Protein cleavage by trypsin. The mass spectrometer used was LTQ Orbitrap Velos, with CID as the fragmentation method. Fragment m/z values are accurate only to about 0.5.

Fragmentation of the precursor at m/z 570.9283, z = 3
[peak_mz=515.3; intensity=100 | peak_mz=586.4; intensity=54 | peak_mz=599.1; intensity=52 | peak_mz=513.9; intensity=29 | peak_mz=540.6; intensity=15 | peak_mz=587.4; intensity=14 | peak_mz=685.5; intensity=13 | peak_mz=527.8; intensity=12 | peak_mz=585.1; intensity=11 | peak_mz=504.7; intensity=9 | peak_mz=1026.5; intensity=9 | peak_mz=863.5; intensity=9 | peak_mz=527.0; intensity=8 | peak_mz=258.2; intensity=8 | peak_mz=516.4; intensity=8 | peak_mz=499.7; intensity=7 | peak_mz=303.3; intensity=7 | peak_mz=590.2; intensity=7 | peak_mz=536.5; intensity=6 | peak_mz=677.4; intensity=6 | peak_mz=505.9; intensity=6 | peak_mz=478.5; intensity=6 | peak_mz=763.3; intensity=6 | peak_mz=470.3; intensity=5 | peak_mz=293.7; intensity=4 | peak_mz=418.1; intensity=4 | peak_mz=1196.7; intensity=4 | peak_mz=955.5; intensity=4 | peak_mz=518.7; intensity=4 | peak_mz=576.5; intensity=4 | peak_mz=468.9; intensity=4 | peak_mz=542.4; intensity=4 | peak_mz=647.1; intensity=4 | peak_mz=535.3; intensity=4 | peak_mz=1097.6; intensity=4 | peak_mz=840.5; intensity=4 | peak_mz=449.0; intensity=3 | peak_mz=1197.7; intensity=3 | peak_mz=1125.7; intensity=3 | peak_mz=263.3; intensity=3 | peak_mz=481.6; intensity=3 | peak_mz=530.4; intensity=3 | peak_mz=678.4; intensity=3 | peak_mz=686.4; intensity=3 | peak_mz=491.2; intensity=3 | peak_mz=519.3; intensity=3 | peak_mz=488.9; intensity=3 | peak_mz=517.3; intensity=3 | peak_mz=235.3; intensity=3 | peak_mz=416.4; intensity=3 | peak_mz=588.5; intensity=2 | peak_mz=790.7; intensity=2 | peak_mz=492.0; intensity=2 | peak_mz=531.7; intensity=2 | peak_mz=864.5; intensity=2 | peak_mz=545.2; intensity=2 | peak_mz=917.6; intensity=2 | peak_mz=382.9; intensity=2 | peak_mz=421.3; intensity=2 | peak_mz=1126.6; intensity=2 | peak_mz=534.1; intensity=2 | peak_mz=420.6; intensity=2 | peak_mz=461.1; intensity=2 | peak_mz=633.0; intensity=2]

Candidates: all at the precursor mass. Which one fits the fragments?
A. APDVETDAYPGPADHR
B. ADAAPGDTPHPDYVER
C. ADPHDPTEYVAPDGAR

C, which is ADPHDPTEYVAPDGAR. In terms of matched b and y ions, the counts are 2 for A, 3 for B and 20 for C.

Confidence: confident
Assignments: 258.2 [y5^2], 303.3 [y3], 421.3 [b4], 504.7 [b9-18^2], 513.9 [b9^2], 515.3 [y5], 516.4 [y5+i], 586.4 [y6], 587.4 [y6+i], 599.1 [b11^2], 685.5 [y7], 686.4 [y7+i], 863.5 [b8], 864.5 [b8+i], 1026.5 [b9], 1125.7 [b10], 1126.6 [b10+i], 1196.7 [b11], 1197.7 [b11+i]